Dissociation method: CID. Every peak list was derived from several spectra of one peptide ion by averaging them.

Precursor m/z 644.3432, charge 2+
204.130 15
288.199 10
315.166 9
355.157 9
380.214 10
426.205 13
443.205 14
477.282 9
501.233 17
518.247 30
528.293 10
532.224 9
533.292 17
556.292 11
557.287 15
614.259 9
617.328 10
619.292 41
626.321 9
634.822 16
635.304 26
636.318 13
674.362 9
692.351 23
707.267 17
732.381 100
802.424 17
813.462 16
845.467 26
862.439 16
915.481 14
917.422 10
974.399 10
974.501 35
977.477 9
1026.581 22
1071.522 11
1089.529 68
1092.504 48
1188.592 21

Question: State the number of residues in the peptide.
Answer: Peptide length = 12 residues.

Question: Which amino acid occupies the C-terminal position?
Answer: Lysine, symbol K.

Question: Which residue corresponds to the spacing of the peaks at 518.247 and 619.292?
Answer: The residue matching the gap of 101.045 is threonine (T), residue mass 101.048.

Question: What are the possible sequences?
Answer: VVDEILTEQGGK, 0.99

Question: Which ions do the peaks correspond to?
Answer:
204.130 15 y2
288.199 10 ?
315.166 9 ?
355.157 9 ?
380.214 10 ?
426.205 13 ?
443.205 14 b4
477.282 9 ?
501.233 17 y5-17
518.247 30 y5
528.293 10 a5
532.224 9 ?
533.292 17 ?
556.292 11 b5
557.287 15 ?
614.259 9 ?
617.328 10 ?
619.292 41 y6
626.321 9 ?
634.822 16 ?
635.304 26 ?
636.318 13 ?
674.362 9 ?
692.351 23 ?
707.267 17 ?
732.381 100 y7
802.424 17 ?
813.462 16 ?
845.467 26 y8
862.439 16 ?
915.481 14 ?
917.422 10 ?
974.399 10 ?
974.501 35 y9
977.477 9 ?
1026.581 22 ?
1071.522 11 y10-18
1089.529 68 y10
1092.504 48 ?
1188.592 21 y11

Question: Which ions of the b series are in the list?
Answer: b4 and b5.